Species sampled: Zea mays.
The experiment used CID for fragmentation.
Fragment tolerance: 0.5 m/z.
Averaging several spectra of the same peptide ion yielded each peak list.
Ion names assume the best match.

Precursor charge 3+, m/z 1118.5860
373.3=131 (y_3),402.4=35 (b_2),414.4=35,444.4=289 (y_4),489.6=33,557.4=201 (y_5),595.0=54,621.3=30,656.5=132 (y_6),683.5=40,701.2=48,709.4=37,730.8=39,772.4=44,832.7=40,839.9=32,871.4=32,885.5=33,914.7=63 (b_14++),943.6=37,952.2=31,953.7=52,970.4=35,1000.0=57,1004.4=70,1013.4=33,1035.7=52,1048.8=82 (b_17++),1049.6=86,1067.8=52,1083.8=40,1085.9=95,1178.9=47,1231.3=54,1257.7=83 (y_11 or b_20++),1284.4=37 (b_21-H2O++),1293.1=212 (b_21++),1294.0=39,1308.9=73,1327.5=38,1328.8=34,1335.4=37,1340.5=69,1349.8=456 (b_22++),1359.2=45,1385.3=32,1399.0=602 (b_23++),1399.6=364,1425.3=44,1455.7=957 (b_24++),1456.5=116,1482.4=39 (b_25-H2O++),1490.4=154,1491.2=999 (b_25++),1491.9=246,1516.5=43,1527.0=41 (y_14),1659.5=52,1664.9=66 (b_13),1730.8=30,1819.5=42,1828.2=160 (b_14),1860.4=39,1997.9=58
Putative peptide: (+229.16)-TATFC(+57.02)SGILQQLDYGLVEC(+57.02)QALVLAPTR (prob. 90%)
Mods: a TMT 6/10/11-plex tag on the N-terminus, carbamidomethylation on C5 and carbamidomethylation on C19
Monoisotopic mass: 3352.7362 Da
Share of listed intensity explained: 62%
Bond coverage: 9 of 27
Protein's organism: Zea mays
Order taken from the database: T1-A2, T3-D13, G15-V17, E18-A21, P26-R28